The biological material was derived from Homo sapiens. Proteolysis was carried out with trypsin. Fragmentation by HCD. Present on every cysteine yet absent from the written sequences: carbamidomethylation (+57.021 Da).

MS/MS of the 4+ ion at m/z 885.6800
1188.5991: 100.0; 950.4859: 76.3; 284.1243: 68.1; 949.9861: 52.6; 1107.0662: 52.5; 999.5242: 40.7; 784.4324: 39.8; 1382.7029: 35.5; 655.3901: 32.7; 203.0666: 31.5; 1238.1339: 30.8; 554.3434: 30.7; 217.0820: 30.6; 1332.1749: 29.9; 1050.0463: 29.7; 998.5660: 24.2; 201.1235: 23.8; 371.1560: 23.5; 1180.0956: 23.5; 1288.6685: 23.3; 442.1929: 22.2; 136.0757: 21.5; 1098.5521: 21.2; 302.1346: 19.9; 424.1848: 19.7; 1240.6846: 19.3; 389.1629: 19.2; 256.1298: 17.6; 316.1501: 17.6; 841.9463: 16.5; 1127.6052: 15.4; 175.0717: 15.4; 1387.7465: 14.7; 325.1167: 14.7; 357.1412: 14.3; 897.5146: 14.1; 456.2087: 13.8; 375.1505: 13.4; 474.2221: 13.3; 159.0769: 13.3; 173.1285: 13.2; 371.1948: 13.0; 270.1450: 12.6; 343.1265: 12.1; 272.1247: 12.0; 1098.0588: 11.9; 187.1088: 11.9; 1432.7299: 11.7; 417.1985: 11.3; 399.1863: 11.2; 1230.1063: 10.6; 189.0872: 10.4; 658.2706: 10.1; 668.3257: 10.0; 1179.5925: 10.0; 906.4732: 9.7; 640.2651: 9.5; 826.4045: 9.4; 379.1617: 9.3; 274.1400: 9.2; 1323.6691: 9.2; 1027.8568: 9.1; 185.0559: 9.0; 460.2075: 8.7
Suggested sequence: DSVSASEVTSTVYNTVSEGTHFLETIETPRPGK at M+1
Posterior probability: 90%
Elemental formula: C152H240N40O57 | Theoretical neutral mass: 3537.7111 Da | Share of listed intensity explained: 85% | Protein match: Zinc transporter ZIP6 (SLC39A6, Q13433) | Measured neutral mass: 3538.691 Da (M+1 peak) | Order taken from the database: D1-S2, S6-V8, G19-H21, P29-K33
What each peak is: 136.0757: Imm-Y; 159.0769: int SA; 173.1285: int VT-CO; 175.0717: a2; 185.0559: b2-H2O; 187.1088: y2-NH3; 189.0872: int TS; 201.1235: int VT; 203.0666: b2; 217.0820: int SE; 274.1400: a3; 284.1243: b3-H2O; 302.1346: b3; 316.1501: int SEV; 371.1560: b4-H2O; 375.1505: int SASE; 379.1617: int YNT; 389.1629: b4; 417.1985: int SEVT; 442.1929: b5-H2O; 460.2075: b5; 554.3434: y5; 655.3901: y6; 658.2706: b7-H2O; 784.4324: y7; 841.9463: y15(2+); 897.5146: y8; 906.4732: y16(2+); 949.9861: y17(2+); 950.4859: y17(2+) isotope; 998.5660: y9; 999.5242: y18(2+); 1050.0463: y19(2+); 1098.0588: y20-H2O(2+); 1098.5521: y20-NH3(2+); 1107.0662: y20(2+); 1127.6052: y10; 1179.5925: y21-H2O(2+); 1180.0956: y21-NH3(2+); 1188.5991: y21(2+); 1238.1339: y22(2+); 1240.6846: y11; 1288.6685: y23(2+); 1323.6691: y24-NH3(2+); 1332.1749: y24(2+); 1382.7029: y25(2+); 1387.7465: y12